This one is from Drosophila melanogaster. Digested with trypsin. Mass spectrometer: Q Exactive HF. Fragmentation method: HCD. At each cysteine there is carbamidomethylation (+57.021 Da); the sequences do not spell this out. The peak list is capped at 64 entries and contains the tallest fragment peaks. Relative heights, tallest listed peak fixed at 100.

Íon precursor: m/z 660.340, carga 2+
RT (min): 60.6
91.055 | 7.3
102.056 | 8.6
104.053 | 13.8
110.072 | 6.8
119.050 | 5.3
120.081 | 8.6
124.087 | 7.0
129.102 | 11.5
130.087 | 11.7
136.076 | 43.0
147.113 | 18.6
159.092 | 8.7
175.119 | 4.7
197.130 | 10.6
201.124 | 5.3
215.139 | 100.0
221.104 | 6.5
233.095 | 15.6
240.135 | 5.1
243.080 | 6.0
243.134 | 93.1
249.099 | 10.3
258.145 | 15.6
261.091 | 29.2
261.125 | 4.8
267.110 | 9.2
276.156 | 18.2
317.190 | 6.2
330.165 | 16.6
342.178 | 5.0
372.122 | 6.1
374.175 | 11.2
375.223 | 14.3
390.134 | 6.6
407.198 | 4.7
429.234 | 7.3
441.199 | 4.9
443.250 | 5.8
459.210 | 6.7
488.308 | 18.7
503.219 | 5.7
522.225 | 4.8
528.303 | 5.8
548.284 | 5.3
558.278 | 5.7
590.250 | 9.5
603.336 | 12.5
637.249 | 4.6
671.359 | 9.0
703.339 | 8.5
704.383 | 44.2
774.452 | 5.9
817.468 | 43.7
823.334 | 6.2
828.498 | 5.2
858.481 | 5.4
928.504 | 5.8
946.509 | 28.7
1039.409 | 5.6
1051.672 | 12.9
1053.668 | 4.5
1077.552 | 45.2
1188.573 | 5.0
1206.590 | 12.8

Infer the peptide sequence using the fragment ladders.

The precursor, m/z 660.340 with charge state 2+, has neutral mass 1318.665 Da.

y ions in order from the C-terminus, measured from water plus a proton (19.018):
y1 147.113: +128.095 = K
y2 276.156: +129.043 = E
y3 375.223: +99.067 = V
y4 488.308: +113.085 = L/I
y5 603.336: +115.028 = D
y6 704.383: +101.047 = T
y7 817.468: +113.085 = L/I
y8 946.509: +129.041 = E
y9 1077.552: +131.043 = M
y10 1206.590: +129.038 = E
Last y -> MH+ (whole peptide): 113.08 = L/I

b series, reading in from the N-terminus, initial value a proton (1.007):
b2 243.134: +242.127 = a gap (could be E + L/I, or K + N, in either order)
b3 374.175: +131.041 = M
b4 503.219: +129.044 = E

For the matched peptide, IEMEITDLVEK, the calculated mass is 1318.669 Da. The steps do not tell L from I, so the letters chosen there are not shown by the ladders.

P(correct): 99%
Peak labels:
102.06 → immonium E
104.05 → immonium M
129.10 → y(1)-H2O
130.09 → y(1)-NH3
147.11 → y(1)
215.14 → a(2)
233.10 → int. EM-CO
243.08 → int. EM-H2O
243.13 → b(2)
258.15 → y(2)-H2O
261.09 → int. EM
276.16 → y(2)
330.17 → int. ITD
372.12 → int. EME-H2O
374.18 → b(3)
375.22 → y(3)
390.13 → int. EME
429.23 → int. TDLV
443.25 → int. ITDL
459.21 → int. EITD
488.31 → y(4)
503.22 → b(4)
603.34 → y(5)
704.38 → y(6)
817.47 → y(7)
928.50 → y(8)-H2O
946.51 → y(8)
1077.55 → y(9)
1188.57 → y(10)-H2O
1206.59 → y(10)